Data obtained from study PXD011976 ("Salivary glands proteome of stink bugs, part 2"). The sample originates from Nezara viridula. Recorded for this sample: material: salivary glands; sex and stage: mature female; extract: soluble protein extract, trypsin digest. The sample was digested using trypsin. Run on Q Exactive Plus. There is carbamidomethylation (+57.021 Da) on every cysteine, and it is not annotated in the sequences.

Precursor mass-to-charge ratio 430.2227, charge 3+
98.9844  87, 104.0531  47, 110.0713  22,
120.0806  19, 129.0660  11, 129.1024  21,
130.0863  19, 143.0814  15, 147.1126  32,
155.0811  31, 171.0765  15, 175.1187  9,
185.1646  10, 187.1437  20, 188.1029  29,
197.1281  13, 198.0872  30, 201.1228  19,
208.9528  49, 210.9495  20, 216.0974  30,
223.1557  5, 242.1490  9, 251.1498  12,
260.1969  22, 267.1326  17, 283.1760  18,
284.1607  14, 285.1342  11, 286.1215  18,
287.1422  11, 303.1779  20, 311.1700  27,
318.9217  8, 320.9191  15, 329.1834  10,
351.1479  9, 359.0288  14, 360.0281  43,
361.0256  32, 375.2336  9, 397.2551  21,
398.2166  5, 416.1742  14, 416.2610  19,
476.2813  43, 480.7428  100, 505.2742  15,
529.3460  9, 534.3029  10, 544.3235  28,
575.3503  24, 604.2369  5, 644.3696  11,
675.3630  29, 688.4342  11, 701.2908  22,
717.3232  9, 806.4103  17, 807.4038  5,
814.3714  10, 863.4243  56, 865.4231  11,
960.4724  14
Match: NTIPGMMFHIK
Est. probability: 99%
Modifications: none
Elemental formula: C58H93N15O14S2
Monoisotopic mass: 1287.6468 Da
Error: -0.4 ppm
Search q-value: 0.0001
Neutral mass: 1287.646 Da
Residues the ladder does not order: N1-T2
Identified fragments:
- imm M, 104.05
- imm H, 110.07
- imm F, 120.08
- y1-H2O, 129.10
- y1-NH3, 130.09
- y1, 147.11
- internal PG, 155.08
- a2, 188.10
- b2-H2O, 198.09
- b2, 216.10
- internal HI-CO, 223.16
- internal HI, 251.15
- y2, 260.20
- internal FH, 285.13
- internal PGM, 286.12
- b3-H2O, 311.17
- b3, 329.18
- y3, 397.26
- internal FHI, 398.22
- internal MFH, 416.17
- y8++, 480.74
- y4, 544.32
- y5, 675.36
- internal PGMMFH, 701.29
- y6, 806.41
- y7, 863.42
- y8, 960.47